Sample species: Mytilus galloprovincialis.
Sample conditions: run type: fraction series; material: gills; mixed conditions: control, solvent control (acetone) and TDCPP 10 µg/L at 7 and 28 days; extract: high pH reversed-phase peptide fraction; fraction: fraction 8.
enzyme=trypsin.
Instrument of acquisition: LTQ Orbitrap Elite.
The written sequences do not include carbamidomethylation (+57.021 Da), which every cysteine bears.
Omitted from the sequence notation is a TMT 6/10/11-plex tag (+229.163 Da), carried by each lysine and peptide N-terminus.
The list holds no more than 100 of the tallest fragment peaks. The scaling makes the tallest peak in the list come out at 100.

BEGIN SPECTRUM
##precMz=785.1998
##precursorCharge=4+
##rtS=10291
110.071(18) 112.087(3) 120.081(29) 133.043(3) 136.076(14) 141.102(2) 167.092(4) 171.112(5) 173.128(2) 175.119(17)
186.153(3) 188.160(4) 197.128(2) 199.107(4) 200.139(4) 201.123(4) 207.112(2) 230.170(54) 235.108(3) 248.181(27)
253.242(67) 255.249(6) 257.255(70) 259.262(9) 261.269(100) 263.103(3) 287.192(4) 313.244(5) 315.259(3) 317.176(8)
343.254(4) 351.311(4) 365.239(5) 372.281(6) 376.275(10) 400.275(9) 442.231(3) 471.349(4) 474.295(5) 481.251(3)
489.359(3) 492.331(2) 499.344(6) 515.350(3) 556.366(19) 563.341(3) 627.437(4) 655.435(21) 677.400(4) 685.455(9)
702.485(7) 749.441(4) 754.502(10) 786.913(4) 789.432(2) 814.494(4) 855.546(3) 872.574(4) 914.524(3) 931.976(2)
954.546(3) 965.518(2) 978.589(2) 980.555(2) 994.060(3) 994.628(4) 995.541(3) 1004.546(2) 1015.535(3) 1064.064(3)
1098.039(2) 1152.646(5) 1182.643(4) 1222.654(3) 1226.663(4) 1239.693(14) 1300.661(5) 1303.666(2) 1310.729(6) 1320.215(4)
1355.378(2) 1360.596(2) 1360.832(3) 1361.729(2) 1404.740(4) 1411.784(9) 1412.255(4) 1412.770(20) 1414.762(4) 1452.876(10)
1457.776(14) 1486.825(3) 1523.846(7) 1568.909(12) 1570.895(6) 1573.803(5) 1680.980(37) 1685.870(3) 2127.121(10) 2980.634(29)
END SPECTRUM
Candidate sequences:
- GLVGVVTRPTSGVIDFASSSFEGIKR 99%
PTMs: only the fixed ones; Precursor error: +1.6 ppm; Bond coverage: 19 of 25; Protein match: Vacuolar protein sorting-associated protein 13A/C (MGAL_10B034658, A0A8B6GVV3); Residues: 146-171; Precursor neutral mass: 3136.770 Da
Peak assignments:
230.170,intact tag
1680.980,b15
120.081,imm. F
655.435,b5
556.366,b4
175.119,y1
1239.693,y9
1457.776,y11
1452.876,b13
754.502,b6
2127.121,y18
685.455,y4-NH3
400.275,b2
702.485,y4
1310.729,y10
372.281,a2
499.344,b3
1152.646,y8
1320.215,y23(2+)
786.913,y12(2+)
677.400,b12(2+)
627.437,a5
471.349,a3
814.494,y5-NH3
287.192,b1
994.628,b8-NH3
855.546,b7
442.231,internal PTSGV
914.524,b16(2+)
1222.654,y9-NH3
112.087,imm. R-NH3
1064.064,y18(2+)
1015.535,y17(2+)
515.350,y2-NH3
978.589,y6